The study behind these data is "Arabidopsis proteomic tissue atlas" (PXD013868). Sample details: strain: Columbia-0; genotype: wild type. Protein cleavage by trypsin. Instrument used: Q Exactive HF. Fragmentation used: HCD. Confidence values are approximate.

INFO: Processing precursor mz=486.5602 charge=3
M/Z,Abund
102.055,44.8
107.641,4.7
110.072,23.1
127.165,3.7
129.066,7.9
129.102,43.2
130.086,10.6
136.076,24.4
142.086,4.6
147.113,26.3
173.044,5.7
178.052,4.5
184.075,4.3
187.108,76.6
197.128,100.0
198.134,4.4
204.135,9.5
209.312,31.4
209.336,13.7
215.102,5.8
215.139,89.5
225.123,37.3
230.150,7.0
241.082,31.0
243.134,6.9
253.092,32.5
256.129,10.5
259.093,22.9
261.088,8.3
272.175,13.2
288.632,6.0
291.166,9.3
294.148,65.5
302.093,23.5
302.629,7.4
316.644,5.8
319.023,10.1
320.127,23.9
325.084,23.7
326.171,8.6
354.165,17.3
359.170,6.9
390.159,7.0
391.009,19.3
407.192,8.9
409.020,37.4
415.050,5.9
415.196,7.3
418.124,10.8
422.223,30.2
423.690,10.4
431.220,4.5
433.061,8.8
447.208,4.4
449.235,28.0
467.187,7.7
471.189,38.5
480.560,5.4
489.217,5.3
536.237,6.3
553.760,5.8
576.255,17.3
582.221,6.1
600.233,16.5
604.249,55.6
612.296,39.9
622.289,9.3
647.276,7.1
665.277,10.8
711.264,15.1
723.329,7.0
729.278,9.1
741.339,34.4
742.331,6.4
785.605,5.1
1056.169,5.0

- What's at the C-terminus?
  Residue: lysine (K).

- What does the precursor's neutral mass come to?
  1456.659 Da, obtained as 3 × (m/z − 1.00728).

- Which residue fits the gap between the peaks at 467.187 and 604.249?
  The step is 137.062; histidine (H) has residue mass 137.059 and matches it.

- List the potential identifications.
  DVHDHIEYGTSGK
Confidence: 0.99
Alternatives: n/a

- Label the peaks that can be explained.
  147.113: y1
204.135: y2
291.166: y3
449.235: y5
225.123: y5++
612.296: y6
741.339: y7
553.760: y10++
622.289: y11++
415.196: y11+++
215.102: b2
467.187: b4
604.249: b5
302.629: b5++
359.170: b6++
423.690: b7++
129.102: y1-H2O
130.086: y1-NH3
431.220: y5-H2O
723.329: y7-H2O
647.276: b12-H2O++
187.108: a2
576.255: a5
480.560: prec-H2O+++
489.217: int VHDH
102.055: E immonium
110.072: H immonium
136.076: Y immonium